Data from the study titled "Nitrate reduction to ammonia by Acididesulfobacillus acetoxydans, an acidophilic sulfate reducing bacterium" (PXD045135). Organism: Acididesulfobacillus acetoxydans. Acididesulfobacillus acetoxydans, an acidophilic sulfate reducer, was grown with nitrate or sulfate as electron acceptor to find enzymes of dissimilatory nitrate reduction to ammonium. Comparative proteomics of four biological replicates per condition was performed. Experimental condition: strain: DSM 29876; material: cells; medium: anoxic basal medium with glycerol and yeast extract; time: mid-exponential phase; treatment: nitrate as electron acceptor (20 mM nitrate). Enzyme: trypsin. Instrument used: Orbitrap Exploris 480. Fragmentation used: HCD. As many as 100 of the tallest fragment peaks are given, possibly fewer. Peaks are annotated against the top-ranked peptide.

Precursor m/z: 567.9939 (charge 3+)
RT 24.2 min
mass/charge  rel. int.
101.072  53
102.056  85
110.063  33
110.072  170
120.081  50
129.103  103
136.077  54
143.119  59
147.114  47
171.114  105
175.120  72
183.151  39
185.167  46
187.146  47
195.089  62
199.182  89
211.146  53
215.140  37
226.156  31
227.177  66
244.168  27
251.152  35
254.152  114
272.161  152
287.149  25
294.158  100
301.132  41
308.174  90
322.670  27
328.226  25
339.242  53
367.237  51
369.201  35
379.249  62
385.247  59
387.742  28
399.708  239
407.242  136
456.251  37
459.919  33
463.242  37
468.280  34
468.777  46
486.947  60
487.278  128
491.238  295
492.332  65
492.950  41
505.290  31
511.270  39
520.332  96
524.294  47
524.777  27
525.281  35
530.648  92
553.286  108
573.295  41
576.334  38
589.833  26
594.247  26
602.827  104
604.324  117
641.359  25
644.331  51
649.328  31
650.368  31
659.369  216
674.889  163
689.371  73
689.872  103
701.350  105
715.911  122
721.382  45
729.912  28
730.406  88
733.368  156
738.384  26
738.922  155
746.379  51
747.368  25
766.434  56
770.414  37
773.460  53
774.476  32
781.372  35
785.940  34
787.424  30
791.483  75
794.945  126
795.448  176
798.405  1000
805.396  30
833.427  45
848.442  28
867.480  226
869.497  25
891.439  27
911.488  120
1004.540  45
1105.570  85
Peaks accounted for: 175.120 (y1), 369.201 (y3), 573.295 (y5), 287.149 (y5^2+), 644.331 (y6), 322.670 (y6^2+), 701.350 (y7), 798.405 (y8), 399.708 (y8^2+), 911.488 (y9), 456.251 (y9^2+), 524.777 (y10^2+), 1105.570 (y11), 553.286 (y11^2+), 602.827 (y12^2+), 659.369 (y13^2+), 715.911 (y14^2+), 766.434 (y15^2+), 794.945 (y16^2+), 171.114 (b2), 272.161 (b3), 385.247 (b4), 791.483 (b8), 781.372 (y8-NH3), 785.940 (y16-H2O^2+), 254.152 (b3-H2O), 367.237 (b4-H2O), 773.460 (b8-H2O), 143.119 (a2), 244.168 (a3), 183.151 (internal LP-CO), 187.146 (internal TL-CO), 195.089 (internal GH), 199.182 (internal LL-CO), 211.146 (internal LP), 215.140 (internal TL), 227.177 (internal LL), 251.152 (internal HL), 294.158 (internal VGH), 308.174 (internal GHL), 328.226 (internal TLL), 407.242 (internal LVGH), 110.072 (immonium H), 120.081 (immonium F), 525.281 (y10^2+ iso1), 795.448 (y16^2+ iso1)
Best candidate: LGTLLVGHLPGAGFHGR
Confidence: confident
Mods: none; Chemical formula: C78H124N24O19; Calculated mass: 1700.9475 Da; Backbone bonds with an ion: 14 of 16; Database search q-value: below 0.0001; Source protein: Alanine racemase (DEACI_0381, A0A8S0WL09); Protein positions: 222-238; Species: Acididesulfobacillus acetoxydans; Precursor neutral mass: 1700.960 Da
Apparently also in the isolation window: RYNGIEASPLYHPPLHFEK (4+, m/z 567.80): 147.114 (y1), 491.238 (b4), 604.324 (b5), 733.368 (b6), 867.480 (y7), 891.439 (b8), 1004.540 (y8)